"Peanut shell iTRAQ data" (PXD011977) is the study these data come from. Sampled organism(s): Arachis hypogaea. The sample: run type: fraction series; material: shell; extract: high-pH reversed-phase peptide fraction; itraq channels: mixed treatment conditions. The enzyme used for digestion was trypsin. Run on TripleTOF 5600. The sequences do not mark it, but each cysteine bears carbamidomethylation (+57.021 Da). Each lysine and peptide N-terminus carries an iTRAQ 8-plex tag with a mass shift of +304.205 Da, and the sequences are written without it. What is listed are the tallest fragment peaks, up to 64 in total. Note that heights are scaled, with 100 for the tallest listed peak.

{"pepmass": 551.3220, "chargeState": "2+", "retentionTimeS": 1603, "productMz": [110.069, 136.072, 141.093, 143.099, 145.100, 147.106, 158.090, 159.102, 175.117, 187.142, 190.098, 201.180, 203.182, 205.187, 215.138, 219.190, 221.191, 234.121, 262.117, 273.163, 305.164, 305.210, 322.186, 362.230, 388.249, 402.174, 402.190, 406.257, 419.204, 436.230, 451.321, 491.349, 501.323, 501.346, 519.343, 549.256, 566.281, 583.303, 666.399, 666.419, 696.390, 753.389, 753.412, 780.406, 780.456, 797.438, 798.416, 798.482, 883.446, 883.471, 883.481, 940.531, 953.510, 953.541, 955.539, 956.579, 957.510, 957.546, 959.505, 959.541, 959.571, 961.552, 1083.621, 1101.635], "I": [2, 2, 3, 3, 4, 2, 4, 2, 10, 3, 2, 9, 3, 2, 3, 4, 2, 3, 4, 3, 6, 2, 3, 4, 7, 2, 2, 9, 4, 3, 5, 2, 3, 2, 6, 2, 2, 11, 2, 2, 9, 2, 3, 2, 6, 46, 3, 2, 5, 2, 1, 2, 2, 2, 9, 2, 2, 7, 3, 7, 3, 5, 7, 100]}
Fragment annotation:
- y1+, 175.117
- y5+, 583.303
- y6+, 696.390
- b1+, 406.257
- b2+, 519.343
- b5+, 798.482
- y1-NH3+, 158.090
- b5-H2O+, 780.456
- a2+, 491.349
- p+, 1101.635
- imm H, 110.069
Candidates: {"TIHAAER": "65%"}